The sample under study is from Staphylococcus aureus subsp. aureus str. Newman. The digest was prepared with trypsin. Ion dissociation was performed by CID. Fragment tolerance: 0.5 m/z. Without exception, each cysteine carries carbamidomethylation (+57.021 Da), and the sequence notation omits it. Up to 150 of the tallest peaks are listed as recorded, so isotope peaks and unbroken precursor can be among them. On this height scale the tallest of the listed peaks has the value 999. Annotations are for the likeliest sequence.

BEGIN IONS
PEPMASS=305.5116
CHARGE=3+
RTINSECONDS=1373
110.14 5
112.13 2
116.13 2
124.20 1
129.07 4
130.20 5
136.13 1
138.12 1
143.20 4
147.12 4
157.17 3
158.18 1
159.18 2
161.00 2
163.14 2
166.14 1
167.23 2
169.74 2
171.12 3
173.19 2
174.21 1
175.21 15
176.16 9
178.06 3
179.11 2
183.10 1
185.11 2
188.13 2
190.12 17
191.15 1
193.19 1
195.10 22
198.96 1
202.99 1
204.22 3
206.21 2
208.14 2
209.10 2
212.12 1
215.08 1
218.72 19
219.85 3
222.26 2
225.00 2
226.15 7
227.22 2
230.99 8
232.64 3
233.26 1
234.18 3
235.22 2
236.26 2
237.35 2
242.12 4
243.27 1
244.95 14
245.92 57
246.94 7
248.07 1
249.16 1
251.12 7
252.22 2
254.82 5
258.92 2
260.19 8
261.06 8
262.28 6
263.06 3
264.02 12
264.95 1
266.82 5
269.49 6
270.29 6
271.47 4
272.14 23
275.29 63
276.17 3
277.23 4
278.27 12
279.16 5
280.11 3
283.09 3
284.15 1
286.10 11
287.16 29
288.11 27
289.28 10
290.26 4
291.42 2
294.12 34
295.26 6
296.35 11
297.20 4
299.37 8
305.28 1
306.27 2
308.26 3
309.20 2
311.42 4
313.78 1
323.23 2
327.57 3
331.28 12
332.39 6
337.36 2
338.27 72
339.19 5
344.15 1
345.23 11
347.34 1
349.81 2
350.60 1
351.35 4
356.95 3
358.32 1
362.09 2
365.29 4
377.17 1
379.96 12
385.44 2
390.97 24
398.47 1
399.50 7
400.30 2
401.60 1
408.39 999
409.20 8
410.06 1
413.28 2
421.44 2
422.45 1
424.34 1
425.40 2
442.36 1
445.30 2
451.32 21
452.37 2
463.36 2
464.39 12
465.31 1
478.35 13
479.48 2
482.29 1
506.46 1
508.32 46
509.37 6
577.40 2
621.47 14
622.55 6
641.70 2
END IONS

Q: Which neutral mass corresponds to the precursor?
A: In daltons, 913.513, from (m/z − 1.00728) × 3.

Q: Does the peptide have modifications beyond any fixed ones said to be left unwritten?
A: None to report.

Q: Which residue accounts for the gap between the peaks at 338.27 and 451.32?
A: Peak-to-peak difference 113.05; matches leucine or isoleucine (L/I), residue mass 113.08.

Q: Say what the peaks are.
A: 338.27: y2, 451.32: y3, 508.32: y4, 408.39: y7++, 294.12: b3, 195.10: b4-H2O++, 452.37: y3 isotope, 509.37: y4 isotope

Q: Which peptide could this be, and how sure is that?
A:
  VGHIGLYR (prob. 99%)